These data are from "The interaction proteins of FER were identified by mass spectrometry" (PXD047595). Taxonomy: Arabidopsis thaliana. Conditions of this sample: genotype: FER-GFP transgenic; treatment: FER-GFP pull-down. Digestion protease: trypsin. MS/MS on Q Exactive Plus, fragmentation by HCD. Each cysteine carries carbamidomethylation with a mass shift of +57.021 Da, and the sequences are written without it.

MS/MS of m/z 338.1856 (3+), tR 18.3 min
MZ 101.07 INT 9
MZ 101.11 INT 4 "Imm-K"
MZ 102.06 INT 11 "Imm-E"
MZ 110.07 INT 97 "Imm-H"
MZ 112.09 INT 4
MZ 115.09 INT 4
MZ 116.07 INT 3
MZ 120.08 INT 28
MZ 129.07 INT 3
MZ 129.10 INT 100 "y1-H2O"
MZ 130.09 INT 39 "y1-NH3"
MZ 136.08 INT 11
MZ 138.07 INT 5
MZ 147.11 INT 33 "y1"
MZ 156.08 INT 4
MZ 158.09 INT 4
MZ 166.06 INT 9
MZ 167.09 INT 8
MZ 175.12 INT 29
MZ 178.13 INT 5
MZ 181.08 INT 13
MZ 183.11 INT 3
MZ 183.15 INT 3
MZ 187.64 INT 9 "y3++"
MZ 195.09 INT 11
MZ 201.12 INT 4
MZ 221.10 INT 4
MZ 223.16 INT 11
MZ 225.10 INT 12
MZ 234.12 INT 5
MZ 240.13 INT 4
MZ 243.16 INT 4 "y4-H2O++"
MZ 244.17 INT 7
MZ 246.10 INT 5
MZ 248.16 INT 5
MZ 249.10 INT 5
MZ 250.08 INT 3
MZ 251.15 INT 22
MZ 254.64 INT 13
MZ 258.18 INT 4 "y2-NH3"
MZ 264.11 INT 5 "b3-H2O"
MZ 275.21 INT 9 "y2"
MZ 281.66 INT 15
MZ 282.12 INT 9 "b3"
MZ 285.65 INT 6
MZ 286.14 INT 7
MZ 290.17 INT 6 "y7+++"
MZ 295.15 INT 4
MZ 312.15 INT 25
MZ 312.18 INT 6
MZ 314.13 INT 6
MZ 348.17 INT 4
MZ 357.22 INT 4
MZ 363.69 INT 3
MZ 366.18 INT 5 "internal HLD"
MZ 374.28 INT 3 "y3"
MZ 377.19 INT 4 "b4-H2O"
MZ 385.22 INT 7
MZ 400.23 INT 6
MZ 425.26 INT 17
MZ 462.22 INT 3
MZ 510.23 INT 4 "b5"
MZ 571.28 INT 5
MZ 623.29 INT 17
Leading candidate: GSHLDEVKK
Probability: 95%
Molecular formula: C43H73N13O15